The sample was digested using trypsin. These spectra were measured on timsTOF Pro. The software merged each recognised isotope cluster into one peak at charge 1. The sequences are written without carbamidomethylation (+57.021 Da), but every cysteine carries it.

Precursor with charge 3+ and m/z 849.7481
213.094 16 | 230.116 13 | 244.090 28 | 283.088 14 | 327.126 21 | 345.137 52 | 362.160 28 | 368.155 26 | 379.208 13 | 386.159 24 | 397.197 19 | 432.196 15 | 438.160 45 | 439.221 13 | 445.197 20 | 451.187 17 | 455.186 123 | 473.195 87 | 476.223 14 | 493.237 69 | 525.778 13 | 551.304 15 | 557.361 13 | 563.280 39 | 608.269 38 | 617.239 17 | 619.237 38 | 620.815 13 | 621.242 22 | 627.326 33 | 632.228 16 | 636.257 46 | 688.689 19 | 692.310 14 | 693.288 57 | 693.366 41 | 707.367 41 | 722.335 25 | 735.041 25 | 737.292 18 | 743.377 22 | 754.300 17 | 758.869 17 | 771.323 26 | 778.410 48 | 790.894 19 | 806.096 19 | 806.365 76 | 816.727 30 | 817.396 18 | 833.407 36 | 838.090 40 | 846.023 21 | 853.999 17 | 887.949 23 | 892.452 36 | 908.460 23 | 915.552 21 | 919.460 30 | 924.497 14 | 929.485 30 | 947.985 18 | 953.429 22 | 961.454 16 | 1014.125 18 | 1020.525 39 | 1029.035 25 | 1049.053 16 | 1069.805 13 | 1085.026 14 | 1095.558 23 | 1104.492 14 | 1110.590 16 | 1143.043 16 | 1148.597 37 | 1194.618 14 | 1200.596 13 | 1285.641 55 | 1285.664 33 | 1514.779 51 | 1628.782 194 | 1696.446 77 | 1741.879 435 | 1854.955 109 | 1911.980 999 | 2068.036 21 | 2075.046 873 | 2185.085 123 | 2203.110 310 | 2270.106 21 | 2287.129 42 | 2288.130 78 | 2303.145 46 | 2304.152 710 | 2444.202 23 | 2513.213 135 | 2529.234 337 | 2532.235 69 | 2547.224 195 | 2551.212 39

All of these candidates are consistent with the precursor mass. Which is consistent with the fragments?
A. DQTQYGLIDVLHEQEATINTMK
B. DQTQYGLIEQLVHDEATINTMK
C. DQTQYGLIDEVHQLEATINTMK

Answer: C

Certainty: 99%
Fragment assignments: b2 at 244.090, b3-H2O at 327.126, b3 at 345.137, y3 at 379.208, b4-H2O at 455.186, b4 at 473.195, y4-NH3 at 476.223, y4 at 493.237, a5 at 608.269, b5-NH3 at 619.237, b5 at 636.257, b6 at 693.288, y6 at 707.367, y19^3 at 735.041, y7 at 778.410, b7 at 806.365, b8 at 919.460, y17-NH3^2 at 947.985, y9 at 1020.525, y18-H2O^2 at 1029.035, b19^2 at 1085.026, y10 at 1148.597, y11 at 1285.664, y14 at 1628.782, y15 at 1741.879, y16 at 1854.955, y17 at 1911.980, y18 at 2075.046, y19-H2O at 2185.085, y19 at 2203.110, b20 at 2270.106, y20-NH3 at 2287.129, y20-NH3 isotope at 2288.130, y20 at 2304.152, parent at 2547.224